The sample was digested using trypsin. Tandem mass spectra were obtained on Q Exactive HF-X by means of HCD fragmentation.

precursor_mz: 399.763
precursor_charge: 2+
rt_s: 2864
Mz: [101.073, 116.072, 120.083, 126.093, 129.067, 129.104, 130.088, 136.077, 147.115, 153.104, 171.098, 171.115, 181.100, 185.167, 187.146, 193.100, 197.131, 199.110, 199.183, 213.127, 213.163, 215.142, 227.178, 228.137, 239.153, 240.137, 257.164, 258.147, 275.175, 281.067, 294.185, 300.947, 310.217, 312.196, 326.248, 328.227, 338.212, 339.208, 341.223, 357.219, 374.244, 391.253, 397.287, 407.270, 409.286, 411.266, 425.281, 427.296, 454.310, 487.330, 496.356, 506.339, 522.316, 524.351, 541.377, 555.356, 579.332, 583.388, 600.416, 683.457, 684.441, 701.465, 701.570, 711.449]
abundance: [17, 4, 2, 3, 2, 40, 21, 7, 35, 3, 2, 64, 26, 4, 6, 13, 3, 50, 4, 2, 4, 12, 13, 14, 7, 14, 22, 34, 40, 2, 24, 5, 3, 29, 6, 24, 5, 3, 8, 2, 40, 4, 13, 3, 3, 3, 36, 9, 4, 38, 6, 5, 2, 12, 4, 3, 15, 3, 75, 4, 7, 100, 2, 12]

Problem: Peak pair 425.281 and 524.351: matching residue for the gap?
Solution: Between the peaks lies a gap of 99.070, matching valine (V), for which the residue mass is 99.068.

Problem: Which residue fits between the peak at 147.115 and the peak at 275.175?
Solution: Difference 128.060, in line with glutamine (Q) (residue mass 128.059).

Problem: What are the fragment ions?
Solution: 147.12 y1 | 275.18 y2 | 374.24 y3 | 487.33 y4 | 600.42 y5 | 701.47 y6 | 199.11 b2 | 312.20 b3 | 425.28 b4 | 524.35 b5 | 129.10 y1-H2O | 130.09 y1-NH3 | 257.16 y2-H2O | 258.15 y2-NH3 | 357.22 y3-NH3 | 583.39 y5-NH3 | 683.46 y6-H2O | 684.44 y6-NH3 | 181.10 b2-H2O | 294.19 b3-H2O | 407.27 b4-H2O | 506.34 b5-H2O | 171.12 a2 | 397.29 a4 | 496.36 a5 | 391.25 parent-NH3 2+ | 185.17 internal LV-CO | 187.15 internal TL-CO | 197.13 internal TL-H2O | 199.18 internal LL-CO | 213.16 internal LV | 215.14 internal TL | 227.18 internal LL | 228.14 internal VQ | 310.22 internal TLL-H2O | 326.25 internal LLV | 328.23 internal TLL | 341.22 internal LVQ | 427.30 internal TLLV | 454.31 internal LLVQ | 101.07 immonium Q

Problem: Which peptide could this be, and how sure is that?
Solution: PTLLVQK - 0.99

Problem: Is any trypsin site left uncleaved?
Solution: None were missed.

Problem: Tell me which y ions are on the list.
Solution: y1, y2, y3, y4, y5 and y6.